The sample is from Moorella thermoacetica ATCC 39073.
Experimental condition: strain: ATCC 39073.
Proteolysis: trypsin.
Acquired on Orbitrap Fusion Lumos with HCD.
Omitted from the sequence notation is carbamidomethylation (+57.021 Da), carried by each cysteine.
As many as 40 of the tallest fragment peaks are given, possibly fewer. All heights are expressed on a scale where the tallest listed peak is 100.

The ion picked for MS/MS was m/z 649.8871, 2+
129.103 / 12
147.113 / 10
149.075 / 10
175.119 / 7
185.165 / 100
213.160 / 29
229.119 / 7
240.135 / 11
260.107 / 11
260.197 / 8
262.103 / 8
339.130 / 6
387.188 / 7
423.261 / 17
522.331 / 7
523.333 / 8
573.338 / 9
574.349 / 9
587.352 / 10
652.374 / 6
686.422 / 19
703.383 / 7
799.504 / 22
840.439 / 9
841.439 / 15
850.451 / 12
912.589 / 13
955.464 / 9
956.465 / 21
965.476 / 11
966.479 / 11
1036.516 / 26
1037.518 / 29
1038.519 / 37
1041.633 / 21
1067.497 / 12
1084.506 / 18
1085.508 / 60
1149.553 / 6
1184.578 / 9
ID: EKEIIVLLEGR
Est. probability: 99%
Share of listed intensity explained: 17%
Bond coverage: 6 of 10
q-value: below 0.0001
From protein: BREX-3 system P-loop-containing protein BrxF (Moth_0637, Q2RKS4)
Position in protein: 107-117
Explained peaks:
129.103 / 12 = n/a
147.113 / 10 = n/a
149.075 / 10 = n/a
175.119 / 7 = y1
185.165 / 100 = n/a
213.160 / 29 = n/a
229.119 / 7 = n/a
240.135 / 11 = b2-H2O
260.107 / 11 = n/a
260.197 / 8 = n/a
262.103 / 8 = n/a
339.130 / 6 = n/a
387.188 / 7 = b3
423.261 / 17 = n/a
522.331 / 7 = n/a
523.333 / 8 = n/a
573.338 / 9 = n/a
574.349 / 9 = n/a
587.352 / 10 = y5
652.374 / 6 = n/a
686.422 / 19 = y6
703.383 / 7 = n/a
799.504 / 22 = y7
840.439 / 9 = n/a
841.439 / 15 = n/a
850.451 / 12 = n/a
912.589 / 13 = y8
955.464 / 9 = n/a
956.465 / 21 = n/a
965.476 / 11 = n/a
966.479 / 11 = n/a
1036.516 / 26 = n/a
1037.518 / 29 = n/a
1038.519 / 37 = n/a
1041.633 / 21 = y9
1067.497 / 12 = n/a
1084.506 / 18 = n/a
1085.508 / 60 = n/a
1149.553 / 6 = n/a
1184.578 / 9 = n/a